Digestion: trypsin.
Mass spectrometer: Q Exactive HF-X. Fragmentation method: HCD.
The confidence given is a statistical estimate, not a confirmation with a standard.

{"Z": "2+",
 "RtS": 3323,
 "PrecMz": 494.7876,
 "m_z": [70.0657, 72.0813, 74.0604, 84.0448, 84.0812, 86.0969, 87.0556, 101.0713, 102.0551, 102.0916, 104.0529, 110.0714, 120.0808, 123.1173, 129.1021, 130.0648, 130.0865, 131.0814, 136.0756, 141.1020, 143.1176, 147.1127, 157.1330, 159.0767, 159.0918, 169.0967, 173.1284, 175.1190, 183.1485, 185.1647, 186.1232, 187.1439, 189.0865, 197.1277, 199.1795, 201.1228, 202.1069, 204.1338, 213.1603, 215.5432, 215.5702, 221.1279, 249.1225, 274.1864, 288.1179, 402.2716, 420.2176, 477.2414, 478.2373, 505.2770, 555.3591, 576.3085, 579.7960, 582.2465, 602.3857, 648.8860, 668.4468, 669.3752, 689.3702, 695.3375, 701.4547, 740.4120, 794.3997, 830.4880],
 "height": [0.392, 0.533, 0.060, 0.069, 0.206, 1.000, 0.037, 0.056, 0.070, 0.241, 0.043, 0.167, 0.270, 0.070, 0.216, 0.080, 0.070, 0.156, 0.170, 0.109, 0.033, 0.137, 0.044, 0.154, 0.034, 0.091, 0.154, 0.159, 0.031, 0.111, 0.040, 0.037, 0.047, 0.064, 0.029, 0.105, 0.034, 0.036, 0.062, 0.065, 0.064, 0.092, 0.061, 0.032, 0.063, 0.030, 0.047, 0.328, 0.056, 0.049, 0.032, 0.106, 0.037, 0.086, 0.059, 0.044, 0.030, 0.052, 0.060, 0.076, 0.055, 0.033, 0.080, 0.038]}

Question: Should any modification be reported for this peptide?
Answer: The answer is no.

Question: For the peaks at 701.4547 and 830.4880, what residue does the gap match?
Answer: Between the peaks lies a gap of 129.0333, matching glutamate (E), for which the residue mass is 129.0426.

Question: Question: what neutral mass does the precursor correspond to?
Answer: It comes to 987.561 Da, via (m/z − 1.00728) × 2.

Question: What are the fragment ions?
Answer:
| m/z | ion |
|---|---|
| 147.1127 | y1 |
| 402.2716 | y4 |
| 602.3857 | y6 |
| 701.4547 | y7 |
| 830.4880 | y8 |
| 159.0767 | b2 |
| 288.1179 | b3 |
| 129.1021 | y1-H2O |
| 130.0865 | y1-NH3 |
| 131.0814 | a2 |
| 72.0813 | V immonium |
| 84.0448 | E-H2O immonium |
| 84.0812 | K-NH3 immonium |
| 86.0969 | L/I immonium |
| 102.0551 | E immonium |

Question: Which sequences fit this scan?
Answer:
1. SAEVSLAALK (confidence 99%)

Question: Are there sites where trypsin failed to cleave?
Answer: No site was missed.

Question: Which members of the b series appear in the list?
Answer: b2 and b3.

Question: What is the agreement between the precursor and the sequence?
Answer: The calculated m/z comes out at 494.7873, for an error of +0.6 ppm.

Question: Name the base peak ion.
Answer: The ion L/I immonium accounts for m/z 86.0969: the immonium ion of leucine or isoleucine.